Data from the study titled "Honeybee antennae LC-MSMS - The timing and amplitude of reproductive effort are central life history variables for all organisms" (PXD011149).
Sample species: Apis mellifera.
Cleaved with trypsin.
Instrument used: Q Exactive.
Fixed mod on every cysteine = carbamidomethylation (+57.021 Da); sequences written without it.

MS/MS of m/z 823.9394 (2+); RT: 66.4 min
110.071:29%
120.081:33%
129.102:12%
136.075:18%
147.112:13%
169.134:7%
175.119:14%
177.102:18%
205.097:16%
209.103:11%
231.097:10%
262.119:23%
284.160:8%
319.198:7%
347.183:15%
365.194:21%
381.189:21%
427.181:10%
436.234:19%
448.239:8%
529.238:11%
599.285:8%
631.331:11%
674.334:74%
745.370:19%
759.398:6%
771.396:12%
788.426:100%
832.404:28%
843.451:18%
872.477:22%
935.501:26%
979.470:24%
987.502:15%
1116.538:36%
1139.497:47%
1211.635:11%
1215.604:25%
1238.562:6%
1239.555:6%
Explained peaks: 147.112: y1, 788.426: y7, 935.501: y8, 1211.635: y10, 365.194: b3, 436.234: b4, 599.285: b5, 129.102: y1-H2O, 771.396: y7-NH3, 347.183: b3-H2O, 529.238: PPYGN internal, 110.071: imm. H, 120.081: imm. F, 136.075: imm. Y
Suggested sequence: NLHAYLFPPYGNIK (90%)
Molecular formula: C80H115N19O19 | Calculated monoisotopic mass: 1645.8617 Da | Error: +1.6 ppm | Intensity explained: 40% | Source protein: Apolipophorins (LOC408961, A0A7M7SQ18) | Species: Apis mellifera
Apparently also in the isolation window: GFGFVCFSAPEEATK (2+, m/z 823.88): 205.097: b2, 262.119: b3, 319.198: y3, 448.239: y4, 674.334: y6, 745.370: y7, 832.404: y8, 979.470: y9, 1139.497: y10, 1238.562: y11